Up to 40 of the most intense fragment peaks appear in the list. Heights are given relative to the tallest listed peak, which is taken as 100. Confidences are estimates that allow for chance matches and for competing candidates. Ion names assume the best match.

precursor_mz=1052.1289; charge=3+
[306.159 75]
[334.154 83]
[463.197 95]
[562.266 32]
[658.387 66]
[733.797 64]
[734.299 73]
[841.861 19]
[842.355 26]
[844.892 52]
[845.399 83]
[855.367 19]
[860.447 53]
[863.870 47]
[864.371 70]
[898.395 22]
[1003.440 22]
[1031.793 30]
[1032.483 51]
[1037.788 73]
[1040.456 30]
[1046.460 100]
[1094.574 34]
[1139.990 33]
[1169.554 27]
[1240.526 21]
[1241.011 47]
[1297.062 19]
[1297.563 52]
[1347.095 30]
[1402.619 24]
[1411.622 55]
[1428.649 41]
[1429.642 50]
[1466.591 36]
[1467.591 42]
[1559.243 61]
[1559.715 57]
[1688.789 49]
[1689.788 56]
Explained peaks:
m/z 306.159: a2
m/z 334.154: b2
m/z 463.197: b3
m/z 562.266: b4
m/z 658.387: y5
m/z 733.797: b12^2
m/z 734.299: b12^2 M+1
m/z 844.892: y15^2
m/z 845.399: y15^2 M+1
m/z 860.447: y7
m/z 1046.460: p-NH3^3
m/z 1169.554: y10
m/z 1240.526: y22^2
m/z 1297.062: y23^2
m/z 1297.563: y23^2 M+1
m/z 1466.591: b12
m/z 1467.591: b12 M+1
m/z 1688.789: y15
m/z 1689.788: y15 M+1
Proposed peptides: {"FWEVISDEHGIDPTGTYHGDSDLQLER and a calcium ion in place of two protons (+37.947 Da), position not fixed by the fragments": "40%"}
Measured neutral mass: 3153.365 Da

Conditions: The study covers Homo sapiens and Mus musculus. The enzyme used for digestion was trypsin. The data come from Q Exactive.